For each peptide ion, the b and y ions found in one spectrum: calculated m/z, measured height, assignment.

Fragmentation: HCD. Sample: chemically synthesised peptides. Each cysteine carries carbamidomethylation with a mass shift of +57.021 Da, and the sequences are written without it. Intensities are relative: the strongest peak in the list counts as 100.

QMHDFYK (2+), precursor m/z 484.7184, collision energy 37
1. 147.1128 (I=100) <y1>
2. 310.1761 (I=59) <y2>
3. 355.1689 (I=26) <y5 2+>
4. 397.1653 (I=7) <b3>
5. 420.6891 (I=2) <y6 2+>
6. 457.2445 (I=39) <y3>
7. 512.1922 (I=9) <b4>
8. 572.2715 (I=35) <y4>
9. 659.2606 (I=4) <b5>
10. 709.3304 (I=28) <y5>
11. 840.3709 (I=7) <y6>

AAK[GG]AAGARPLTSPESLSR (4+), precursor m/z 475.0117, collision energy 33
1. 143.0815 (I=7) <b2>
2. 175.1190 (I=14) <y1>
3. 262.1510 (I=23) <y2>
4. 344.6848 (I=51) <y6 2+>
5. 375.2350 (I=15) <y3>
6. 385.2194 (I=43) <b3>
7. 406.2303 (I=4) <b8 2+>
8. 456.2565 (I=16) <b4>
9. 462.2671 (I=100) <y4>
10. 511.2987 (I=11) <b10 2+>
11. 527.2936 (I=5) <b5>
12. 561.8226 (I=8) <b11 2+>
13. 584.3151 (I=3) <b6>
14. 591.3097 (I=51) <y5>
15. 605.3386 (I=16) <b12 2+>
16. 655.3522 (I=5) <b7>
17. 685.8730 (I=10) <y13 2+>
18. 688.3624 (I=33) <y6>
19. 718.3862 (I=3) <b14 2+>
20. 721.3915 (I=8) <y14 2+>
21. 811.4533 (I=8) <b8>

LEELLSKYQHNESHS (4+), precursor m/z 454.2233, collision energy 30
1. 106.0499 (I=20) <y1>
2. 243.1088 (I=17) <y2>
3. 243.1339 (I=43) <b2>
4. 330.1408 (I=14) <y3>
5. 355.6463 (I=11) <y6 2+>
6. 372.1765 (I=23) <b3>
7. 406.1829 (I=4) <y10 3+>
8. 443.8776 (I=16) <y11 3+>
9. 459.1834 (I=8) <y4>
10. 481.5723 (I=16) <y12 3+>
11. 485.2606 (I=6) <b4>
12. 501.2072 (I=15) <y8 2+>
13. 524.5948 (I=6) <b13 3+>
14. 565.2547 (I=33) <y9 2+>
15. 567.6006 (I=11) <y14 3+>
16. 573.2263 (I=24) <y5>
17. 608.7707 (I=100) <y10 2+>
18. 665.3127 (I=80) <y11 2+>
19. 710.2852 (I=19) <y6>
20. 721.8548 (I=33) <y12 2+>
21. 786.3887 (I=3) <b13 2+>
22. 838.3438 (I=6) <y7>
23. 1001.4072 (I=12) <y8>

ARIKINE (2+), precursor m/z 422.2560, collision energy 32
1. 148.0604 (I=41) <y1>
2. 228.1455 (I=30) <b2>
3. 262.1034 (I=38) <y2>
4. 291.7079 (I=17) <b5 2+>
5. 341.2296 (I=26) <b3>
6. 348.7294 (I=19) <b6 2+>
7. 469.3245 (I=100) <b4>
8. 582.4086 (I=72) <b5>
9. 696.4515 (I=20) <b6>

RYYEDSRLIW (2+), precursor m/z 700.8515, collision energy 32
1. 205.0972 (I=12) <y1>
2. 318.1812 (I=6) <y2>
3. 320.1717 (I=3) <b2>
4. 483.2350 (I=3) <b3>
5. 485.7225 (I=28) <b7 2+>
6. 542.2645 (I=18) <b8 2+>
7. 587.3664 (I=1) <y4>
8. 598.8066 (I=27) <b9 2+>
9. 612.2776 (I=11) <b4>
10. 674.3984 (I=98) <y5>
11. 727.3046 (I=100) <b5>
12. 789.4254 (I=8) <y6>
13. 814.3366 (I=4) <b6>
14. 918.4680 (I=3) <y7>
15. 1081.5312 (I=10) <y8>
16. 1244.5946 (I=13) <y9>

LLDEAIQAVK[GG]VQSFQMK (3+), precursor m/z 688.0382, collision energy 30
1. 147.1128 (I=20) <y1>
2. 227.1754 (I=72) <b2>
3. 278.1533 (I=28) <y2>
4. 342.2024 (I=51) <b3>
5. 406.2119 (I=21) <y3>
6. 471.2449 (I=7) <b4>
7. 542.2820 (I=38) <b5>
8. 553.2803 (I=22) <y4>
9. 555.2922 (I=32) <y8 2+>
10. 604.8264 (I=17) <y9 2+>
11. 640.3123 (I=74) <y5>
12. 655.3661 (I=11) <b6>
13. 704.3743 (I=35) <y11 2+>
14. 760.9163 (I=25) <y12 2+>
15. 768.3709 (I=90) <y6>
16. 783.4247 (I=7) <b7>
17. 796.4349 (I=21) <y13 2+>
18. 854.4618 (I=15) <b8>
19. 860.9562 (I=12) <y14 2+>
20. 867.4393 (I=100) <y7>
21. 918.4697 (I=62) <y15 2+>
22. 953.5302 (I=10) <b9>
23. 975.0117 (I=13) <y16 2+>
24. 1109.5771 (I=90) <y8>
25. 1208.6456 (I=47) <y9>
26. 1279.6827 (I=53) <y10>
27. 1407.7413 (I=25) <y11>

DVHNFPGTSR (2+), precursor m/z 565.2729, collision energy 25
1. 175.1190 (I=2) <y1>
2. 215.1026 (I=1) <b2>
3. 352.1616 (I=28) <b3>
4. 420.2201 (I=2) <y4>
5. 458.2252 (I=100) <y8 2+>
6. 466.2045 (I=17) <b4>
7. 507.7594 (I=22) <y9 2+>
8. 517.2729 (I=39) <y5>
9. 613.2729 (I=18) <b5>
10. 664.3413 (I=25) <y6>
11. 778.3842 (I=46) <y7>
12. 915.4431 (I=6) <y8>

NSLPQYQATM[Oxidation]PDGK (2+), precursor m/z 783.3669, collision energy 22
1. 202.0822 (I=8) <b2>
2. 204.1343 (I=2) <y2>
3. 315.1663 (I=29) <b3>
4. 416.2140 (I=19) <y4>
5. 540.2776 (I=2) <b5>
6. 563.2494 (I=3) <y5>
7. 626.2874 (I=100) <y11 2+>
8. 664.2971 (I=4) <y6>
9. 682.8294 (I=19) <y12 2+>
10. 703.3409 (I=3) <b6>
11. 726.3454 (I=2) <y13 2+>
12. 735.3342 (I=6) <y7>
13. 831.3995 (I=2) <b7>
14. 863.3928 (I=6) <y8>
15. 902.4366 (I=2) <b8>
16. 1026.4561 (I=5) <y9>
17. 1150.5198 (I=8) <b10>
18. 1154.5146 (I=2) <y10>
19. 1251.5674 (I=61) <y11>
20. 1362.5995 (I=1) <b12>

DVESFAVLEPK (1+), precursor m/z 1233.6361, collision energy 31
1. 147.1128 (I=4) <y1>
2. 215.1026 (I=10) <b2>
3. 244.1656 (I=57) <y2>
4. 344.1452 (I=15) <b3>
5. 373.2082 (I=11) <y3>
6. 431.1772 (I=17) <b4>
7. 486.2922 (I=34) <y4>
8. 578.2457 (I=13) <b5>
9. 585.3607 (I=16) <y5>
10. 649.2828 (I=100) <b6>
11. 656.3978 (I=10) <y6>
12. 748.3512 (I=54) <b7>
13. 803.4662 (I=4) <y7>
14. 861.4352 (I=17) <b8>
15. 890.4982 (I=7) <y8>
16. 990.4778 (I=10) <b9>
17. 1118.6093 (I=3) <y10>

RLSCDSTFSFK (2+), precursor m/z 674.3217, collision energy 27
1. 147.1128 (I=100) <y1>
2. 270.1924 (I=3) <b2>
3. 294.1812 (I=95) <y2>
4. 357.2245 (I=4) <b3>
5. 360.1607 (I=2) <b6 2+>
6. 381.2133 (I=78) <y3>
7. 410.6845 (I=4) <b7 2+>
8. 484.2187 (I=4) <b8 2+>
9. 517.2551 (I=5) <b4>
10. 527.7347 (I=12) <b9 2+>
11. 528.2817 (I=18) <y4>
12. 601.2690 (I=3) <b10 2+>
13. 629.3293 (I=7) <y5>
14. 632.2820 (I=81) <b5>
15. 716.3614 (I=51) <y6>
16. 719.3141 (I=18) <b6>
17. 820.3618 (I=59) <b7>
18. 831.3883 (I=4) <y7>
19. 967.4302 (I=65) <b8>
20. 1054.4623 (I=99) <b9>
21. 1078.4509 (I=4) <y9>
22. 1191.5350 (I=10) <y10>
23. 1201.5306 (I=75) <b10>

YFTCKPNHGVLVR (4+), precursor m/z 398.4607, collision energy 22
1. 175.1190 (I=2) <y1>
2. 274.1874 (I=4) <y2>
3. 297.8435 (I=1) <y8 3+>
4. 311.1390 (I=6) <b2>
5. 340.7137 (I=3) <y6 2+>
6. 350.1605 (I=2) <b8 3+>
7. 369.1676 (I=2) <b9 3+>
8. 387.2714 (I=14) <y3>
9. 393.8853 (I=7) <y10 3+>
10. 397.7352 (I=2) <y7 2+>
11. 427.5679 (I=90) <y11 3+>
12. 446.2616 (I=18) <y8 2+>
13. 476.5907 (I=100) <y12 3+>
14. 486.3398 (I=4) <y4>
15. 510.3091 (I=8) <y9 2+>
16. 543.3613 (I=9) <y5>
17. 553.2478 (I=3) <b9 2+>
18. 590.3244 (I=13) <y10 2+>
19. 602.7820 (I=2) <b10 2+>
20. 640.8483 (I=7) <y11 2+>
21. 891.5159 (I=2) <y8>